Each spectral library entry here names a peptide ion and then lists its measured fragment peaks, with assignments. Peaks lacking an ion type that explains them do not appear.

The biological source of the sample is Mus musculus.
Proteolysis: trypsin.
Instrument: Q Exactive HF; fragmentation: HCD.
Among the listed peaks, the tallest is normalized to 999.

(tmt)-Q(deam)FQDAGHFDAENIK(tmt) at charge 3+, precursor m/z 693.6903
120.081:266 = imm F
230.170:999 = intact tag
359.212:99 = b1
376.275:802 = y1
489.360:381 = y2
506.282:226 = b2
603.402:216 = y3
732.445:67 = y4
749.369:541 = b4
820.402:283 = b5
877.425:891 = b6
918.514:64 = y6
Probability correct: 99%

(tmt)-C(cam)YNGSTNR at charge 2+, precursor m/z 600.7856
136.076:156 = imm Y
157.108:42 = y1-H2O
158.092:299 = y1-NH3
175.119:732 = y1
230.170:999 = intact tag
272.135:139 = y2-NH3
289.162:43 = y2
362.206:239 = a1
390.200:412 = b1
525.271:113 = a2
534.263:107 = y5
553.266:185 = b2
631.276:42 = y6-NH3
639.311:62 = a3
667.309:185 = b3
724.329:164 = b4
783.364:106 = a5
793.351:42 = b5-H2O
811.365:226 = b5
Probability correct: 99%